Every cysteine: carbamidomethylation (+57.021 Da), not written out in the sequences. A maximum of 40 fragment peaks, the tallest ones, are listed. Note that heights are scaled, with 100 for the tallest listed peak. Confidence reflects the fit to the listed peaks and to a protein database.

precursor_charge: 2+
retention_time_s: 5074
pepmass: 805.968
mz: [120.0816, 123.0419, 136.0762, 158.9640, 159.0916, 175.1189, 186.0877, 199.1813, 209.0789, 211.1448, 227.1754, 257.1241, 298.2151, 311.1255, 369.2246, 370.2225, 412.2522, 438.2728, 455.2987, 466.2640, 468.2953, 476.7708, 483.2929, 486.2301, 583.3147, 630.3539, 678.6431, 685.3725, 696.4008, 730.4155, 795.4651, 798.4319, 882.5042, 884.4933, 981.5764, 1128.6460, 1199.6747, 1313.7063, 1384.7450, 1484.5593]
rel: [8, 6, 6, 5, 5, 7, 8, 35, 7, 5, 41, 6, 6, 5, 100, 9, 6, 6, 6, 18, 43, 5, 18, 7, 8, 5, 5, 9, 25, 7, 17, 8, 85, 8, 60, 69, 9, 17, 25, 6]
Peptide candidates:
* LLANAFVSVLDVPPR	0.99
Formula: C75H123N19O20; Intensity explained: 85%; Bonds covered: 12 of 14; Protein match: Neurofascin (Nfasc, P97685); Protein positions: 417-431; Protein's organism: Rattus norvegicus; Precursor neutral mass: 1609.921 Da; Specificity: one end was not made by the enzyme; Residues the ladder does not order: none
Identified fragments:
m/z 120.0816: Imm-F
m/z 175.1189: y1
m/z 186.0877: int AN
m/z 199.1813: a2
m/z 227.1754: b2
m/z 257.1241: int ANA
m/z 298.2151: b3
m/z 369.2246: y3
m/z 412.2522: b4
m/z 455.2987: a5
m/z 466.2640: b5-NH3
m/z 468.2953: y4
m/z 483.2929: b5
m/z 583.3147: y5
m/z 630.3539: b6
m/z 696.4008: y6
m/z 795.4651: y7
m/z 882.5042: y8
m/z 981.5764: y9
m/z 1128.6460: y10
m/z 1199.6747: y11
m/z 1313.7063: y12
m/z 1384.7450: y13

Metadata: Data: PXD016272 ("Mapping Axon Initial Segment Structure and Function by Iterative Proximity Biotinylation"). Sample: Rattus norvegicus. Sample details: strain: Sprague-Dawley; material: primary hippocampal neurons; extract: streptavidin pull-down of biotinylated proteins. The proteins underwent trypsin digestion. Fragmentation = HCD.